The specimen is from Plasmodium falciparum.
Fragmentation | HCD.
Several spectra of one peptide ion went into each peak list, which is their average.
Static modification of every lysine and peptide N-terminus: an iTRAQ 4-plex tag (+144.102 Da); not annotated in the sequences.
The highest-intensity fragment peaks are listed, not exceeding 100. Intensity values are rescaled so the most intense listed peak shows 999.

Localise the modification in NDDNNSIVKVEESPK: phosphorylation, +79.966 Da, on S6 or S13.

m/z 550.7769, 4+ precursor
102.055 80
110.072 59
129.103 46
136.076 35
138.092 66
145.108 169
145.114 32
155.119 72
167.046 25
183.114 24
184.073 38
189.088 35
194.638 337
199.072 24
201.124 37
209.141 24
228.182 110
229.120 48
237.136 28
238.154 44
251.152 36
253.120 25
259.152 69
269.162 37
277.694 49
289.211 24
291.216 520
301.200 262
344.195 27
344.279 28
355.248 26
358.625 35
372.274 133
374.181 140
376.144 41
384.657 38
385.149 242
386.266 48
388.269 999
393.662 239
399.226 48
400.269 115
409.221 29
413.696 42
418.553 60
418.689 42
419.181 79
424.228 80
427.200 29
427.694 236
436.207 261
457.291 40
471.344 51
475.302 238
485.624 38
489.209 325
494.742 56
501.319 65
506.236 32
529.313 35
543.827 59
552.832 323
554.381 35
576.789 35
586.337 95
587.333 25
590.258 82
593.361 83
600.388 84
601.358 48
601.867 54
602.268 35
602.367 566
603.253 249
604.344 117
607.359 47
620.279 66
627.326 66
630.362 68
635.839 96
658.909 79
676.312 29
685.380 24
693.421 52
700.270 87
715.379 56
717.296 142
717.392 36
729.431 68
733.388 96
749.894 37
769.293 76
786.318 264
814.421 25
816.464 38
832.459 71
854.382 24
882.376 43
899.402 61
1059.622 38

Site: S6. Peptide: NDDNNS(+79.97)IVKVEESPK. Localization to S6 is in line with y3 at 475.302, y7(2+) at 552.832 and y8(2+) at 602.367; localization to S13 is not.

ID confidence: 99%
Fragment ions:
388.269,y2
602.367,y8(2+)
291.216,y1
194.638,y2(2+)
489.209,b3
552.832,y7(2+)
786.318,b6-H3PO4
603.253,b4
475.302,y3
145.108,intact tag
717.296,b5
374.181,b2
372.274,internal VK
604.344,y4
635.839,b9-H3PO4(2+)
733.388,y5
586.337,y4-H2O
700.270,b5-NH3
600.388,internal VKVE
593.361,y8-H2O(2+)
102.055,Imm-E
658.909,y9(2+)
832.459,y6
259.152,b1
630.362,internal KVEE
501.319,internal KVE
899.402,b7-H3PO4
543.827,y7-H2O(2+)
715.379,y5-H2O
693.421,y10-H3PO4(2+)
471.344,internal VKV
229.120,internal VE
238.154,y3(2+)
457.291,y3-H2O
201.124,internal VE-CO
749.894,b11-H3PO4(2+)
676.312,b9-NH3(2+)
344.279,internal VK-CO
587.333,y4-H2O isotope